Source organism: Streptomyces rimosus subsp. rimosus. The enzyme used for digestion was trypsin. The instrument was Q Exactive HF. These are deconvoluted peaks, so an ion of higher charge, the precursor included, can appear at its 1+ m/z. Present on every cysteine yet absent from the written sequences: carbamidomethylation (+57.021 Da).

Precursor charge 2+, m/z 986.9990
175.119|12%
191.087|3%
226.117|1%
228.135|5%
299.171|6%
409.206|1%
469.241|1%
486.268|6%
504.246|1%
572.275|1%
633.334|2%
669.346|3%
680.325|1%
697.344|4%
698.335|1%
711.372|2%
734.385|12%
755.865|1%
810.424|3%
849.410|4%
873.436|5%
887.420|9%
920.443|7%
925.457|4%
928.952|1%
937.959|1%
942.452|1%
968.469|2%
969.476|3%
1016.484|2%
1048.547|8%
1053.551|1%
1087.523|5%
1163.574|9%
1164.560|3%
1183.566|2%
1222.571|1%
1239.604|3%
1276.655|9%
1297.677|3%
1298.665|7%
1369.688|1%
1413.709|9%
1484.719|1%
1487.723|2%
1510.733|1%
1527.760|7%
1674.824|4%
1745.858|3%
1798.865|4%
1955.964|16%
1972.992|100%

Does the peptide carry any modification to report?
No, nothing to report.

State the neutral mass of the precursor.
From (m/z − 1.00728) × 2 we get 1971.983 Da.

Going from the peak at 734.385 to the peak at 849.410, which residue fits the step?
Measured gap 115.025 versus residue mass 115.027: a match to aspartate (D).

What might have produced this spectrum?
VQAFNHLDKADTFPVDR
Posterior probability: 99%

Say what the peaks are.
y(1)+: 175.119
y(4)+: 486.268
y(5)+: 633.334
y(6)+: 734.385
y(7)+: 849.410
y(8)+: 920.443
y(9)+: 1048.547
y(10)+: 1163.574
y(11)+: 1276.655
y(12)+: 1413.709
y(13)+: 1527.760
y(14)+: 1674.824
y(15)+: 1745.858
y(15)++: 873.436
b(2)+: 228.135
b(3)+: 299.171
b(6)+: 697.344
b(7)+: 810.424
b(8)+: 925.457
b(9)+: 1053.551
b(11)+: 1239.604
b(13)+: 1487.723
b(16)+: 1798.865
y(4)-NH3+: 469.241
y(13)-NH3+: 1510.733
y(13)-NH3++: 755.865
y(16)-NH3++: 928.952
b(6)-NH3+: 680.325
b(11)-NH3+: 1222.571
a(6)+: 669.346
prec+: 1972.992

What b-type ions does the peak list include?
b2, b3, b6, b7, b8, b9, b11, b13 and b16.

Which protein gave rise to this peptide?
Cysteine protease YraA (yraA1, A0ABY3YVX8), residues 41 to 57.

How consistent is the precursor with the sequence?
We calculate m/z 986.9974, so the error is +1.6 ppm.

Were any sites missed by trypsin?
The chain stayed uncut after K9, which makes 1.